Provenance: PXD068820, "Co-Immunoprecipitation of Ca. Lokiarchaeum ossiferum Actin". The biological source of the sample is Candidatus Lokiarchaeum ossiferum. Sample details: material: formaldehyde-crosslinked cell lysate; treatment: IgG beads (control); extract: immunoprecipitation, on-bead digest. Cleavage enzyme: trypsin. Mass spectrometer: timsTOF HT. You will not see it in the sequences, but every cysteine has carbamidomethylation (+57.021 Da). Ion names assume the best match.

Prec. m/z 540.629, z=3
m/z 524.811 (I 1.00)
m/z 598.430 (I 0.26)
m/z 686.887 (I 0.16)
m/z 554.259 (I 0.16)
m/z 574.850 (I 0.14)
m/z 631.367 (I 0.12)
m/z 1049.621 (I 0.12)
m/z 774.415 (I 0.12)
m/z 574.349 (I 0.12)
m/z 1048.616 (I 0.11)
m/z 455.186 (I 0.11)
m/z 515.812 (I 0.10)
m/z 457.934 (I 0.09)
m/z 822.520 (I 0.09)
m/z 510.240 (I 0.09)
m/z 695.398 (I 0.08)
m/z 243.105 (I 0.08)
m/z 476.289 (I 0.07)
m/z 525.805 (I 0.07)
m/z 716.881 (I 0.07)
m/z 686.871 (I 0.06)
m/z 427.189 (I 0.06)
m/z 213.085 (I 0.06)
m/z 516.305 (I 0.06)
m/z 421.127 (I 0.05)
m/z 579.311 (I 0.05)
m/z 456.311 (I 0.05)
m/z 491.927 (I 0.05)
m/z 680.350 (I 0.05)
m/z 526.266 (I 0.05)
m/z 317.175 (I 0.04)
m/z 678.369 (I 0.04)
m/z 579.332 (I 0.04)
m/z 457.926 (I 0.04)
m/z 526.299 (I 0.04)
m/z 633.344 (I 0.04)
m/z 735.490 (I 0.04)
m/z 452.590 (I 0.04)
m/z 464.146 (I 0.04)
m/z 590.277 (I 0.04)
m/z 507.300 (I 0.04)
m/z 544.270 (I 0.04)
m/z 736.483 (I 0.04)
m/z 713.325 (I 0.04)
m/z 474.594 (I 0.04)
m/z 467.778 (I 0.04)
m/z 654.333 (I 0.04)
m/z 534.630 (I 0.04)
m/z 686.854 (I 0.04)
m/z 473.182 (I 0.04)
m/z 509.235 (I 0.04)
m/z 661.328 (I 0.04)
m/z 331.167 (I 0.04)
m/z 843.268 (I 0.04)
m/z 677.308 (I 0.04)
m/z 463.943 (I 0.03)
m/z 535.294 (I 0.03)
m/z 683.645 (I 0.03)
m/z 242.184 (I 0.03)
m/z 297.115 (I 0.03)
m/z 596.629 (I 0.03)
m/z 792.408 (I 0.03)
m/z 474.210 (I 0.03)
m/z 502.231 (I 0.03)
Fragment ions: 598.430 -> y5; 735.490 -> y6; 822.520 -> y7; 476.289 -> y8^2; 1048.616 -> y9; 524.811 -> y9^2; 574.349 -> y10^2; 631.367 -> y11^2; 695.398 -> y12^2; 467.778 -> y8-17^2; 515.812 -> y9-18^2; 516.305 -> y9-17^2; 686.887 -> y12-17^2; 213.085 -> b2-18; 455.186 -> b4-18; 554.259 -> b5-18; 331.167 -> a3; 534.630 -> prec-18^3; 661.328 -> internal PESHPI; 574.850 -> y10^2+i; 1049.621 -> y9+i
Suggested sequence: ETQNVPESHPIIKK
How sure: 0.99
Also possible: none in contention
Modified residues: none | Chemical formula: C71H118N20O23 | Theoretical neutral mass: 1618.8679 Da | Intensity explained: 59% | Source protein: Serine/threonine-protein kinase PknD (NEF87_001219, A0ABY6HN43) | Residues: 140-153 | Measured neutral mass: 1618.865 Da